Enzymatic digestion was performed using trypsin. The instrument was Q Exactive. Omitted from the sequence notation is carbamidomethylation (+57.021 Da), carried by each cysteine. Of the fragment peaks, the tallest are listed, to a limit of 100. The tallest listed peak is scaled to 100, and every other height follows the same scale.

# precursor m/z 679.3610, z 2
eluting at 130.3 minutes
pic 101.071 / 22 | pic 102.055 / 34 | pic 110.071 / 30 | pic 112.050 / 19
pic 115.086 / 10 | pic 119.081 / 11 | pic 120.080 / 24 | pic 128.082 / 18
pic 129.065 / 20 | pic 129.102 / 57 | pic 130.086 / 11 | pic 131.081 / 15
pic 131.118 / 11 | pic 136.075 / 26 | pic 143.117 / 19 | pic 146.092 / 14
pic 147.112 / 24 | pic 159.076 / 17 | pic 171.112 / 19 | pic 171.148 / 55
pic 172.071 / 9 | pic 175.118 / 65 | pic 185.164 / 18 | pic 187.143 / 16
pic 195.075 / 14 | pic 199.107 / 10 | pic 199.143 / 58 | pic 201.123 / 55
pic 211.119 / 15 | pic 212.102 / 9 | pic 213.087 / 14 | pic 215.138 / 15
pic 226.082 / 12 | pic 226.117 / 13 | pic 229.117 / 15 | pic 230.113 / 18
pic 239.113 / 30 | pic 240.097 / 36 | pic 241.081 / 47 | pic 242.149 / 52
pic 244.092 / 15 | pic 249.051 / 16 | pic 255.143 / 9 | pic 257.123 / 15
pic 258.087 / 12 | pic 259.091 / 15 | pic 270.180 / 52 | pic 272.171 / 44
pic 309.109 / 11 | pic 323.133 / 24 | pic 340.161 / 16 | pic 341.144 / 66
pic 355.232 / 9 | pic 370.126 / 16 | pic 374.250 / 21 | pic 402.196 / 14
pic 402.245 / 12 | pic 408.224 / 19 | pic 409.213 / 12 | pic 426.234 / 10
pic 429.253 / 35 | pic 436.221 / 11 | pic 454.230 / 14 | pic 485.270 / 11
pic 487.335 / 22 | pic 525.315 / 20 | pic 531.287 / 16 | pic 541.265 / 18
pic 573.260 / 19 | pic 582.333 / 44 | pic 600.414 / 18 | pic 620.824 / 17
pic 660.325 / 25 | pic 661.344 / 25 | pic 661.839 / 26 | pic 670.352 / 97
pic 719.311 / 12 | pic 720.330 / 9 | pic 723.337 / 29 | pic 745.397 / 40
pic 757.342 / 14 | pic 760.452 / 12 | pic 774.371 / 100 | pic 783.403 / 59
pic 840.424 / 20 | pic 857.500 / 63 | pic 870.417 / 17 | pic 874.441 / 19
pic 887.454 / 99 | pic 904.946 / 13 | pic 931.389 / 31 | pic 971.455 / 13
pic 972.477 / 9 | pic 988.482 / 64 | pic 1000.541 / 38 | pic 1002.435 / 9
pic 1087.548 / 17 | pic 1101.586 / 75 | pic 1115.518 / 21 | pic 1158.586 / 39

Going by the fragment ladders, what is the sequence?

The uncharged mass of the precursor at m/z 679.3610 (2+) is 1356.707 Da.

y ions read from the C-terminal end; the starting point is water plus a proton (19.018):
y1 175.118: +156.100 = R
y3 402.245: +227.127 = maybe A + R, or L/I + N, or Q + V; order not shown
y4 531.287: +129.042 = E
y5 660.325: +129.038 = E
y6 774.371: +114.046 = N
y7 887.454: +113.083 = L/I
y8 1000.541: +113.087 = L/I
y9 1101.586: +101.045 = T
What remains between the final y ion and the whole peptide (MH+)? 256.13 = perhaps Q + Q

What the steps support is [gap 256.13]TLLNEE[gap 227.127]R; they leave the rest open. Leu and Ile weigh the same, so both are written L.

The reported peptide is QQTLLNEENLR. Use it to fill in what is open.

The gap of 256.13 is QQ, calculated 256.117.
The gap of 227.127 is NL, calculated 227.127.
Calculated mass 1356.700 Da; observed 1356.707 Da.

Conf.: 90%
Peak identities: a1+ at 101.071, imm(E) at 102.055, y1+ at 175.118, b2-H2O+ at 239.113, b2-NH3+ at 240.097, b2+ at 257.123, b3-H2O+ at 340.161, b3-NH3+ at 341.144, y3+ at 402.245, b4-NH3+ at 454.230, y4+ at 531.287, y5+ at 660.325, prec-H2O++ at 670.352, y6-NH3+ at 757.342, y6+ at 774.371, y7+ at 887.454, y8+ at 1000.541, y9+ at 1101.586
Likely co-fragmented peptide: VVAVNEYGPGVPR, charge 2, m/z 678.87; its peaks: b2+ at 199.143, b3+ at 270.180, y2+ at 272.171, y5+ at 525.315, y6+ at 582.333, y7+ at 745.397, y8+ at 874.441, y9+ at 988.482, y10+ at 1087.548, y11+ at 1158.586